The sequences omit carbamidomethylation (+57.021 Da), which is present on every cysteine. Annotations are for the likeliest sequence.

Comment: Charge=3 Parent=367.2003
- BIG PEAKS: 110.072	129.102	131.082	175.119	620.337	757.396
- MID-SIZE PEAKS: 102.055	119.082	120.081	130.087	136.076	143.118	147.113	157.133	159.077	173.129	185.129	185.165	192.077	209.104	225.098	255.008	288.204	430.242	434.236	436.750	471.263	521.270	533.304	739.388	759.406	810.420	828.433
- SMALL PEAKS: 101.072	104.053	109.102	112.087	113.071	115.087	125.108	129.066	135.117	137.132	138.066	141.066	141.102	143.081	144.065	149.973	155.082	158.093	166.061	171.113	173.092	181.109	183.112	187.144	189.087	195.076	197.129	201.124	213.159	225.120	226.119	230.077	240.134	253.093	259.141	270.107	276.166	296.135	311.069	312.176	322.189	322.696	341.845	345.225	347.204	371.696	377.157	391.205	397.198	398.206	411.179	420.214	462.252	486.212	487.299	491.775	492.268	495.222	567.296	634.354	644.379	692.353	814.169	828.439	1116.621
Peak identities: 175.119 is y1 +R; 276.166 is y2 +T; 347.204 is y3 +A; 434.236 is y4 +S; 533.304 is y5 +V; 620.337 is y6 +S; 757.396 is y7 +H; 828.433 is y8 +A; 471.263 is y9++ +I; 159.077 is b2 +SA; 158.093 is y1-NH3; 259.141 is y2-NH3; 739.388 is y7-H2O; 810.420 is y8-H2O; 141.066 is b2-H2O; 131.082 is a2; 155.082 is AT-H2O internal; 157.133 is AI-CO internal; 173.092 is AT internal; 181.109 is AH-CO internal; 185.129 is AI internal; 209.104 is AH internal; 225.098 is HS internal; 296.135 is AHS internal; 322.189 is IAH internal; 110.072 is imm(H); 112.087 is imm(R-NH3)
Possible peptides:
  SAIAHSVSATR: confident
PTMs: none; Calculated monoisotopic mass: 1098.5782 Da; Error: +0.8 ppm; Intensity explained: 57%; Cleavages seen: 9 of 10; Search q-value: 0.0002; Source protein: Flagellar attachment zone protein 1 conserved domain-containing protein (Tb03.27F10.360, Q57WY4); Position in protein: 304-314; Organism: Trypanosoma brucei

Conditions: organism=Trypanosoma brucei. Recorded for this sample: material: cells; time: bloodstream form. The proteins were cleaved with trypsin. Instrument of acquisition: Q Exactive. Where isotope peaks gave a fragment's charge, it was converted to its singly charged m/z.